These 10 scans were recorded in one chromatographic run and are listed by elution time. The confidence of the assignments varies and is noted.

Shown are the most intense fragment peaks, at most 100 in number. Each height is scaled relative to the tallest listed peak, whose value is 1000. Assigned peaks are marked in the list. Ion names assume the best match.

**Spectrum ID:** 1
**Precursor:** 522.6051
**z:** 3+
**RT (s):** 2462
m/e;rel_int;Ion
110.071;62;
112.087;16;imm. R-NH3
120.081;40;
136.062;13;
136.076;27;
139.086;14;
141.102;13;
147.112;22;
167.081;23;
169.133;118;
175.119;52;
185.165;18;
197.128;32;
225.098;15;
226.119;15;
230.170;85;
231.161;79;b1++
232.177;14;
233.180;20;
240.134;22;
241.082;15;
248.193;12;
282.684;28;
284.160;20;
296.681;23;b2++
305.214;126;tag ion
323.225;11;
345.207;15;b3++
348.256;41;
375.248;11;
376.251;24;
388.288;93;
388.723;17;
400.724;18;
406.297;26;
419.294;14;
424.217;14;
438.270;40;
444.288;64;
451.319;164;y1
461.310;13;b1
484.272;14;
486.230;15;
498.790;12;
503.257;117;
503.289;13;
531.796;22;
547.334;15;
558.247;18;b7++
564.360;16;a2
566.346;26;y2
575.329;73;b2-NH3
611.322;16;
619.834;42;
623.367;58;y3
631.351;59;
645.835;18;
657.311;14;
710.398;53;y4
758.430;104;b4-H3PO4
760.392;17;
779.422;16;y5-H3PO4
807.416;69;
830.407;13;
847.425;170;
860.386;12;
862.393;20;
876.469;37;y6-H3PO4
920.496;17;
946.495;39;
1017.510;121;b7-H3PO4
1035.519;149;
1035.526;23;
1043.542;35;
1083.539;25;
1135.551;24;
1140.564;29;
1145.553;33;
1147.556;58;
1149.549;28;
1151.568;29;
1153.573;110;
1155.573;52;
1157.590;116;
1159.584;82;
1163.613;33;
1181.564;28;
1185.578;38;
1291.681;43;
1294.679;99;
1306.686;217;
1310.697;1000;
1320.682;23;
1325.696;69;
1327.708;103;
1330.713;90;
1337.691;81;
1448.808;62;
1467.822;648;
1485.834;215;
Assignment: (tmtpro)-RMPS(ph)SGDK(tmtpro) (favoured, 75%); (tmtpro)-RMPSS(ph)GDK(tmtpro) (outside chance, 15%)

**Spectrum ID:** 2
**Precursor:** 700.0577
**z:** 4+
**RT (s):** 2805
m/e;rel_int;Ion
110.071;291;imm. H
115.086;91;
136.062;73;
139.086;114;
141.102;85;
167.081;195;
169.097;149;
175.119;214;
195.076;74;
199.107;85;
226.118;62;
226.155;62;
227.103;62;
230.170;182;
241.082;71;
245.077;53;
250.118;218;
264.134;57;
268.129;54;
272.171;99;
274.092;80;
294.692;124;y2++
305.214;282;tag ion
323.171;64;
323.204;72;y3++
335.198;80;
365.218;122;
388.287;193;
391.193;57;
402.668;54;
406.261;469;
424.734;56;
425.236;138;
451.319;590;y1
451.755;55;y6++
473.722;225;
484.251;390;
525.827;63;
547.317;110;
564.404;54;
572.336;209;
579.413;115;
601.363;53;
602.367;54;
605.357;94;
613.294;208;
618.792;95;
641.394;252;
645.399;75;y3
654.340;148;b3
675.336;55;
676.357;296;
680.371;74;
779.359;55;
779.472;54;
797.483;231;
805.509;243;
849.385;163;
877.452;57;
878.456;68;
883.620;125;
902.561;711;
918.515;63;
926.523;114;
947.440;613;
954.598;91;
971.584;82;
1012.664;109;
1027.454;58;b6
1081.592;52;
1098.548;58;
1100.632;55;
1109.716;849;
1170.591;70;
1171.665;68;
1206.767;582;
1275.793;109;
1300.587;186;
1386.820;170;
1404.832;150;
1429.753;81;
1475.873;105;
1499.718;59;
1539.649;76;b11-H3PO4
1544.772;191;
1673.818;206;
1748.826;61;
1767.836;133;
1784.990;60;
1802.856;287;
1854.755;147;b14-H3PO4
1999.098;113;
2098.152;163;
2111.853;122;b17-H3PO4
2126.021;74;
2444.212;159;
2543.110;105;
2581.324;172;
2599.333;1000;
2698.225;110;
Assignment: (tmtpro)-FSDEEDGRDS(ph)DEEGAEGHK(tmtpro) (probable, 90%)
Backbone bonds with an ion: 6 of 18
Order not fixed by the main ion series: F1-D3, E4-D6, G7-E13, G14-E16

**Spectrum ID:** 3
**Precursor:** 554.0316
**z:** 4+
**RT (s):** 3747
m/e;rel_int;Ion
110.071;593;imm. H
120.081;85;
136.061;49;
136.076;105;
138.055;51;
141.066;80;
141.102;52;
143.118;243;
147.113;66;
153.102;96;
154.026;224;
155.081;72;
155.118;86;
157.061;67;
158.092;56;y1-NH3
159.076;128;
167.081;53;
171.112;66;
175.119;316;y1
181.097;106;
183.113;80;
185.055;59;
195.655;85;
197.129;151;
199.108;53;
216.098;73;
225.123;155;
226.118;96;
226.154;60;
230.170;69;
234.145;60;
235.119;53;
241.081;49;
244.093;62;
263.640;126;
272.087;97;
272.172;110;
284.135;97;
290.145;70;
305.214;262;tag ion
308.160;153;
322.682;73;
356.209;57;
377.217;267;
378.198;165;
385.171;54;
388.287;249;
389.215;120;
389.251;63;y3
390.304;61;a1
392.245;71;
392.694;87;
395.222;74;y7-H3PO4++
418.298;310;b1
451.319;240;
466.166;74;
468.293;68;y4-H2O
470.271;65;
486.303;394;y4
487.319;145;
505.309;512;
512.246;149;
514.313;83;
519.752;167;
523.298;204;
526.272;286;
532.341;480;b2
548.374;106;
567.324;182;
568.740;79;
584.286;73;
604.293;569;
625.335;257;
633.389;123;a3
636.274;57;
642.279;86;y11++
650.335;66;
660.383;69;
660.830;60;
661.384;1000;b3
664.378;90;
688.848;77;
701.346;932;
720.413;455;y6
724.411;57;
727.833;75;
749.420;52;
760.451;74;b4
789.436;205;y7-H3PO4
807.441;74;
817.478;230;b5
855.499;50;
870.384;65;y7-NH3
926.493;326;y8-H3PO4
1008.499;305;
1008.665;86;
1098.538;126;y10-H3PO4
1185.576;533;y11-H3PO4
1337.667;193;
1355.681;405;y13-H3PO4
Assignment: (tmtpro)-INEVGLSGDHS(ph)PHPTIR (secure, 99%)
Backbone bonds with an ion: 10 of 16
Order not fixed by the main ion series: S7-S11, P12-H13, T15-I16

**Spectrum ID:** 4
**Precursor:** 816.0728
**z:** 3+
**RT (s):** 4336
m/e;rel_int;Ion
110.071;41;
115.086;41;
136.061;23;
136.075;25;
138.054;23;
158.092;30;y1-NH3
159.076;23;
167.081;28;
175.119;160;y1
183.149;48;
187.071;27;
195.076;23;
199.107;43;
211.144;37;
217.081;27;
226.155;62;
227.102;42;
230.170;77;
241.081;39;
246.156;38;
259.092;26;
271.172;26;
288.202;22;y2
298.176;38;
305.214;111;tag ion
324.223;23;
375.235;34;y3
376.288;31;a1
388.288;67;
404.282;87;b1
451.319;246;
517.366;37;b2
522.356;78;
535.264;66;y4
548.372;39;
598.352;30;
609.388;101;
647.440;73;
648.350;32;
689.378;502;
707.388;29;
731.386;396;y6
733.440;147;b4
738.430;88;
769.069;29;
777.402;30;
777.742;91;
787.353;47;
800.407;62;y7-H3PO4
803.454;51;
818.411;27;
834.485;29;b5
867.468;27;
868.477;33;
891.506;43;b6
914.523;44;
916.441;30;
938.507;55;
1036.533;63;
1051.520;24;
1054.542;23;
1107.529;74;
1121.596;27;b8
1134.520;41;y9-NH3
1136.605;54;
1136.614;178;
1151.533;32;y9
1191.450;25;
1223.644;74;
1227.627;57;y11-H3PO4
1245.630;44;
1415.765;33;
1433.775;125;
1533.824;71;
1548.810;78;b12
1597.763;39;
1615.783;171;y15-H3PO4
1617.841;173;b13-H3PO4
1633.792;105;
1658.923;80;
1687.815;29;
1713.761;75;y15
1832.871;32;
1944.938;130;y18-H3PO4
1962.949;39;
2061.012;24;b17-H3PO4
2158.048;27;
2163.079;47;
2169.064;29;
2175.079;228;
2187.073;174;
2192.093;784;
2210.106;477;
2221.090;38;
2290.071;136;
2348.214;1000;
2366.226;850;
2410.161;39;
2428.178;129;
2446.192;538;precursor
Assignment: (tmtpro)-VLTDTGTESSPRS(ph)PVC(cam)SLR (favoured, 70%); (tmtpro)-VLTDTGTESS(ph)PRSPVC(cam)SLR (outside chance, 25%); (tmtpro)-VLTDTGTES(ph)SPRSPVC(cam)SLR (outside chance, 5%)

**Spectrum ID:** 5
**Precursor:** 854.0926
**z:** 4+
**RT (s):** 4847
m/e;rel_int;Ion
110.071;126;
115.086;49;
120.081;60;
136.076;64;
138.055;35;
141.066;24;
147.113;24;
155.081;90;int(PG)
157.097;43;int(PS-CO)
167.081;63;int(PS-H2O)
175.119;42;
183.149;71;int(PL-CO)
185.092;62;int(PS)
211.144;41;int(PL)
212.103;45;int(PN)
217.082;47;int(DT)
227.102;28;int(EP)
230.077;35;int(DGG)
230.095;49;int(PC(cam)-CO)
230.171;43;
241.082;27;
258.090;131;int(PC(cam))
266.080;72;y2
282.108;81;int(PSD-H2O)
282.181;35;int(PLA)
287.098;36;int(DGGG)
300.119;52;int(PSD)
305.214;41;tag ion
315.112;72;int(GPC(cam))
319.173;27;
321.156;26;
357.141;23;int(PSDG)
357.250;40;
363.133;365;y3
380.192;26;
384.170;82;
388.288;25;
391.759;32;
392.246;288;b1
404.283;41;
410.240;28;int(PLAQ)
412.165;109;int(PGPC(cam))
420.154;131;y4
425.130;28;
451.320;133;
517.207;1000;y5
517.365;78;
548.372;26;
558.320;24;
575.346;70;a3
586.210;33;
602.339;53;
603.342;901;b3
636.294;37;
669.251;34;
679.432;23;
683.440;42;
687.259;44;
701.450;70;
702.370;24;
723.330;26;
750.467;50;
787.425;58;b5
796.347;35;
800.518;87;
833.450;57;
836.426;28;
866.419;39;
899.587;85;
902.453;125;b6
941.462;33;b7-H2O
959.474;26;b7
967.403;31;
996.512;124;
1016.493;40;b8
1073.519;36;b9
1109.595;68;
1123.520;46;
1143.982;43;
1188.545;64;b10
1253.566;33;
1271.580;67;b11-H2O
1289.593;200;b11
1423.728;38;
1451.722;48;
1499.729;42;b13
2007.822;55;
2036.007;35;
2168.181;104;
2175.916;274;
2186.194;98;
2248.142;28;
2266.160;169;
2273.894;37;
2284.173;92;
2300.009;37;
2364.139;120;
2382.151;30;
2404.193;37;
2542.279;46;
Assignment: (tmtpro)-SPNPSDGGGDTPLAQS(ph)DEEDGDGGGAEPGPC(cam)S (probable, 90%)
Backbone bonds with an ion: 14 of 31
Order not fixed by the main ion series: P2-N3, P4-S5, P12-L13, A14-E27, C31-S32

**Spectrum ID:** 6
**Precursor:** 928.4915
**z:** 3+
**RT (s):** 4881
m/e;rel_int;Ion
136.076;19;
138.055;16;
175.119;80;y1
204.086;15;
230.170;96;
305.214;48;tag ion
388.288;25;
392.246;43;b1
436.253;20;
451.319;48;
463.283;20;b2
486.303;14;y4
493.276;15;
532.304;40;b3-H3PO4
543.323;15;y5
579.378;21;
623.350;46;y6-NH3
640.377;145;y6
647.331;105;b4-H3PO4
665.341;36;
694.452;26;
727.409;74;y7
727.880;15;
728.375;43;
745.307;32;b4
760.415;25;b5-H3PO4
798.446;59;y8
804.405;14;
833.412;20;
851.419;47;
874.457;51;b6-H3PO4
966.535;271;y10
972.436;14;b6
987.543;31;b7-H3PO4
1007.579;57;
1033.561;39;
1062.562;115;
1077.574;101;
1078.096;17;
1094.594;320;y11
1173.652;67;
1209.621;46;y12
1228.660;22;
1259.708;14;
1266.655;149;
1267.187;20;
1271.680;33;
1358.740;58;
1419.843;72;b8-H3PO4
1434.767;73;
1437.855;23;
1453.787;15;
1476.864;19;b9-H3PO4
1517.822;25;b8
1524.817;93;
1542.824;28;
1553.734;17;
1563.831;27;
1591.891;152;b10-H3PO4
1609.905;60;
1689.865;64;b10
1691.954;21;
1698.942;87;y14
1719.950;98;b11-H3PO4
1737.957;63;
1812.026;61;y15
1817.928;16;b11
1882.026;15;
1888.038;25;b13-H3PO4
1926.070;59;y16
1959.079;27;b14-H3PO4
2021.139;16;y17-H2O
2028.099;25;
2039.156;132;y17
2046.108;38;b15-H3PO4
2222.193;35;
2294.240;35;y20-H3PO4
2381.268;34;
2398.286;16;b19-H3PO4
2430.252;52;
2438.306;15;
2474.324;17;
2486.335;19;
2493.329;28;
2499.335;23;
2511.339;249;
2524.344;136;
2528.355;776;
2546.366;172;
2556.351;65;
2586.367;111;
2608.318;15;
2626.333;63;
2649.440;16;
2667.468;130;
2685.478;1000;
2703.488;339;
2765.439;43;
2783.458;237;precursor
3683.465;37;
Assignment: (tmtpro)-SAS(ph)DINLK(tmtpro)GDQPAASPGPTLR (secure, 99%)
Backbone bonds with an ion: 16 of 20
Order not fixed by the main ion series: S3-D4, P12-A13, P18-L20

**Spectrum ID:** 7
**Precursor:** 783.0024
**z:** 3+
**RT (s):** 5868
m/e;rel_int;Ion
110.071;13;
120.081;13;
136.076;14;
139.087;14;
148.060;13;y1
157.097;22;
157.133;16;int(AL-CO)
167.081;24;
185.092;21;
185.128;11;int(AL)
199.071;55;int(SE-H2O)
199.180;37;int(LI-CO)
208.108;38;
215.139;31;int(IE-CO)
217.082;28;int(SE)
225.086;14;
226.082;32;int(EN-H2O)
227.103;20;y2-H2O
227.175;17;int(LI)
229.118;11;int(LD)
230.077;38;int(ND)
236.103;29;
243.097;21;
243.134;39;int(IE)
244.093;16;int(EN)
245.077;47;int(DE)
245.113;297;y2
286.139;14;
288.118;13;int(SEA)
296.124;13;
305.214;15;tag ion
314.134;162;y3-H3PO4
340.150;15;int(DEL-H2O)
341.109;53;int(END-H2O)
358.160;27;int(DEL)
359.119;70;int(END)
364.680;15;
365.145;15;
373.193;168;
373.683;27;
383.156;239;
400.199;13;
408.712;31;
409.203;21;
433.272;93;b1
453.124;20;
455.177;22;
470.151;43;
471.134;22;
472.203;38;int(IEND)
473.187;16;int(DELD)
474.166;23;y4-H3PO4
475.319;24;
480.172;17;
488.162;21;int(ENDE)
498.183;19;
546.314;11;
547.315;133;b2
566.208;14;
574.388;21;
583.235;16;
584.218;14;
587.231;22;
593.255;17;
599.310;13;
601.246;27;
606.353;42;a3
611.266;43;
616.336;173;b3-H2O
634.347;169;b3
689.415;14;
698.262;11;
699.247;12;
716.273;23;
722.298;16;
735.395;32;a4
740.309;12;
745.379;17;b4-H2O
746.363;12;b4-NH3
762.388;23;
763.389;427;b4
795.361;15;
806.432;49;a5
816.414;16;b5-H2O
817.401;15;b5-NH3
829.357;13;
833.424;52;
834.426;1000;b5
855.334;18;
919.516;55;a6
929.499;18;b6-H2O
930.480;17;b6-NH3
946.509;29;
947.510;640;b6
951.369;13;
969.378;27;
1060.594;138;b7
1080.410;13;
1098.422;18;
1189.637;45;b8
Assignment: (tmtpro)-QNSEALIENDELDC(cam)S(ph)PE (secure, 99%)
Backbone bonds with an ion: 10 of 16
Order not fixed by the main ion series: N9-S15

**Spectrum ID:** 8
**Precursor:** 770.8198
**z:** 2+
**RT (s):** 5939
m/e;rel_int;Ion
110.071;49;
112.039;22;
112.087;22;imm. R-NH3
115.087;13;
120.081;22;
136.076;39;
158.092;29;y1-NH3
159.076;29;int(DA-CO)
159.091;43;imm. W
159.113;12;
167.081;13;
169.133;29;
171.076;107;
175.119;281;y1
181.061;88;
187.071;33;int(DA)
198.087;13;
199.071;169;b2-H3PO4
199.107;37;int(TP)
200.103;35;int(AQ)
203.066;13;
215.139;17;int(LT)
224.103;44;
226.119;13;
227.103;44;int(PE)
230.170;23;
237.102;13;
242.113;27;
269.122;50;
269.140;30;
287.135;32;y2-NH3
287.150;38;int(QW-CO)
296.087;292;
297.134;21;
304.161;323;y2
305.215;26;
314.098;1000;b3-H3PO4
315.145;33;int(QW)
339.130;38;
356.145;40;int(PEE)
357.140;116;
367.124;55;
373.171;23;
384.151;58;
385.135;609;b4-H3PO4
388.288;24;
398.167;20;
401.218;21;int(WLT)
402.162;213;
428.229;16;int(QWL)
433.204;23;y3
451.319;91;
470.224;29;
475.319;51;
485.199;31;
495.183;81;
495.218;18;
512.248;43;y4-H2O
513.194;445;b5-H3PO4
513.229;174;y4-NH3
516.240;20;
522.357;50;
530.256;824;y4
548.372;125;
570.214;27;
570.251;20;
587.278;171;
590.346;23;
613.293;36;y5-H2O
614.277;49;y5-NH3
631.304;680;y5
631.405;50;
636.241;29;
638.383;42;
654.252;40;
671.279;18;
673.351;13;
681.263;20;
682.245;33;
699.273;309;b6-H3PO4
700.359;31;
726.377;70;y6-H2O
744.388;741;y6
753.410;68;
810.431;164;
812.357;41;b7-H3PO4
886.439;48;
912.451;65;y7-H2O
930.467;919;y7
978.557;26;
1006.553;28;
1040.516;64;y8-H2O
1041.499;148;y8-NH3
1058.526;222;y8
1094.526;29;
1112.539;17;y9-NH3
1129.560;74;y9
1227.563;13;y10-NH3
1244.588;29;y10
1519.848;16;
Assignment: (ac)-SS(ph)DAQWLTPEER (uncertain, 60%); (ac)-S(ph)SDAQWLTPEER (uncertain, 40%)

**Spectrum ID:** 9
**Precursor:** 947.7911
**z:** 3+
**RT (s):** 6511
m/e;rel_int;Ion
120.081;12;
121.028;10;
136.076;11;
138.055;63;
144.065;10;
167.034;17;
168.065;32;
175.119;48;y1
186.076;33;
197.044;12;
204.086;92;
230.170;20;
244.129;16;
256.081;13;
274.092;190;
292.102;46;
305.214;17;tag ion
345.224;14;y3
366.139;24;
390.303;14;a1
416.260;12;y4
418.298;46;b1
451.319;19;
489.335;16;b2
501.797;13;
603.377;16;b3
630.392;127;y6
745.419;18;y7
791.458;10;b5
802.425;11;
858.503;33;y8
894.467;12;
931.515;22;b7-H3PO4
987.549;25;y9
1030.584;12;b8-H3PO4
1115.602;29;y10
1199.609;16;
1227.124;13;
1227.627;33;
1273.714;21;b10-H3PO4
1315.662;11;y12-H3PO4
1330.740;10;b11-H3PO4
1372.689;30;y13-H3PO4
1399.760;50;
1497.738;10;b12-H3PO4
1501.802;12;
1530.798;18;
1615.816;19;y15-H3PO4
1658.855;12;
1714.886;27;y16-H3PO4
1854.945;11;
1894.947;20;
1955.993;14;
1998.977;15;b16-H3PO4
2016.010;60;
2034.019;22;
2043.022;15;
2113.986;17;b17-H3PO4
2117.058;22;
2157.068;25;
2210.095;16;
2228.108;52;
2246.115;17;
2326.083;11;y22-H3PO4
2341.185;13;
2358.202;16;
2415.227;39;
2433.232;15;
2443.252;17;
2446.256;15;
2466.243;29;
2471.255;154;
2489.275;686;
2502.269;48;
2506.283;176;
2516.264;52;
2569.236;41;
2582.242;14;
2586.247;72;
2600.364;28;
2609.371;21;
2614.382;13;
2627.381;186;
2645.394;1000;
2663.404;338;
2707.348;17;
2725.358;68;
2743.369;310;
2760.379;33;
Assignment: (tmtpro)-LANSTAS(ph)VSRGS(ph)MQELDTLAGLR (favoured, 75%); (tmtpro)-LANS(ph)TASVSRGS(ph)MQELDTLAGLR (outside chance, 10%)

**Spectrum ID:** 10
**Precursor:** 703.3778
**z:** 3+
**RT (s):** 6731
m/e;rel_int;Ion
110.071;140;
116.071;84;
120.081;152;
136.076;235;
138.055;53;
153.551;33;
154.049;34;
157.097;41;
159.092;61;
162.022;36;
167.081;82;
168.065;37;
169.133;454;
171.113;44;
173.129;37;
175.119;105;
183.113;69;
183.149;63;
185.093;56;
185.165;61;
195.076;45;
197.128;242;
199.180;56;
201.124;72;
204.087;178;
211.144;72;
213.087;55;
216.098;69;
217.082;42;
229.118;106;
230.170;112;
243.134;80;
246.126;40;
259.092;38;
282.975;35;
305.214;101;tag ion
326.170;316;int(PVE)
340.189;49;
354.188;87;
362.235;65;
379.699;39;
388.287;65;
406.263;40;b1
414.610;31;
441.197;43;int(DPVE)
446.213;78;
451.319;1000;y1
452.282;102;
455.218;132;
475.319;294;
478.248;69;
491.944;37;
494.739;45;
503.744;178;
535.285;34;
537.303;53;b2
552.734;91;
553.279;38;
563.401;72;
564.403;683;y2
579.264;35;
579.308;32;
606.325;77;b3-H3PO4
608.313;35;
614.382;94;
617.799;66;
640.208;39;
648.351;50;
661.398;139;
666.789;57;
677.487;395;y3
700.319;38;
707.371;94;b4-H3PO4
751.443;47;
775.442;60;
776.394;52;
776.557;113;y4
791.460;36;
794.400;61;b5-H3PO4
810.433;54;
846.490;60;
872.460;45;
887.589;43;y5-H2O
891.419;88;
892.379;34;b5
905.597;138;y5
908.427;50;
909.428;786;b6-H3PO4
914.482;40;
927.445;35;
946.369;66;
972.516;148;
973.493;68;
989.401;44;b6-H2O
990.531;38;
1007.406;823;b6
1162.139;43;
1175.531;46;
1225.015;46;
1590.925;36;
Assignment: (tmtpro)-TMS(ph)TSDPVEVLIK(tmtpro) (probable, 85%); (tmtpro)-TMST(ph)SDPVEVLIK(tmtpro) (outside chance, 10%)
Backbone bonds with an ion: 9 of 12
Order not fixed by the main ion series: S3-S5, P7-V8

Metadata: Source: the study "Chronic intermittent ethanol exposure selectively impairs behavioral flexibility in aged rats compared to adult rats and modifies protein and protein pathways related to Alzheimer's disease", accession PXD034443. This one is from Rattus norvegicus. Recorded for this sample: material: hippocampus; time: young adult (8 weeks old at start); extract: phosphopeptide enrichment; tmt mix: ethanol gavage and water gavage rats; fraction: 3. Digestion: trypsin. The peptides were measured on Q Exactive HF.